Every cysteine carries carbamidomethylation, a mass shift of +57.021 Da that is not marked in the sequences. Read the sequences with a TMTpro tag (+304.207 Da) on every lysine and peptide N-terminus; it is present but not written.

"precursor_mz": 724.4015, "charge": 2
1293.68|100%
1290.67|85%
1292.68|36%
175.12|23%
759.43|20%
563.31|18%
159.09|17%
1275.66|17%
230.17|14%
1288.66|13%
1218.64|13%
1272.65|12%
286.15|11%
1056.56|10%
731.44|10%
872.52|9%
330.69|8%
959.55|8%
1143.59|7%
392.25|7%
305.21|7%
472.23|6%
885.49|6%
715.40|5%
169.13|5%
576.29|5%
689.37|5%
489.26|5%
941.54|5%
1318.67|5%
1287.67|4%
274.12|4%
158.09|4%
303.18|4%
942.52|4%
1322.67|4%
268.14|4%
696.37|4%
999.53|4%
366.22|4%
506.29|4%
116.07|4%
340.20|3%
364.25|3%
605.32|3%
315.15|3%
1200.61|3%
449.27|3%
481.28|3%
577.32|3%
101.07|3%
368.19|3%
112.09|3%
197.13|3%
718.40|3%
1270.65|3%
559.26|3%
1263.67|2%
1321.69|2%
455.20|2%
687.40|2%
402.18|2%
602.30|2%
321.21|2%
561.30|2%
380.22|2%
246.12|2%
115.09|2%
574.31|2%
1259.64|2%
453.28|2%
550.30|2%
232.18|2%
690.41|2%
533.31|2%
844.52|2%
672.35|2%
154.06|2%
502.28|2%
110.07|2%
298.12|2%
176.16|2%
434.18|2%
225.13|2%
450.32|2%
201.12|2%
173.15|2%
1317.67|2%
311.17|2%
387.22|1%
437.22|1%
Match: SGGGPVLSWQR (confident)
Mods: only the fixed ones
Formula: C58[13C]7H103N17[15N]2O18
Error: -1.3 ppm
Protein match: Protein mono-ADP-ribosyltransferase PARP10 (PARP10, Q53GL7)
Species: Homo sapiens
Residues whose order the peaks leave open: P5-V6
Peak assignments:
- y1, 175.12
- y2, 303.18
- y3, 489.26
- y4, 576.29
- y5, 689.37
- y7, 885.49
- y8, 942.52
- y9, 999.53
- y10, 1056.56
- b1, 392.25
- b2, 449.27
- b3, 506.29
- b4, 563.31
- b6, 759.43
- b7, 872.52
- b8, 959.55
- y1-NH3, 158.09
- y2-NH3, 286.15
- y3-NH3, 472.23
- y4-NH3, 559.26
- y5-NH3, 672.35
- b8-H2O, 941.54
- a1, 364.25
- a6, 731.44
- a7, 844.52
- prec-H2O 2+, 715.40
- int. GGPV, 311.17
- int. SWQ, 402.18
- imm(Q), 101.07
- imm(R-NH3), 112.09
- imm(W), 159.09
- tag ion, 305.21

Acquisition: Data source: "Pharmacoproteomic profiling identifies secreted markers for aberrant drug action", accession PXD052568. The sample material stems from Homo sapiens. Experimental condition: strain: HepaRG. The digest was prepared with trypsin.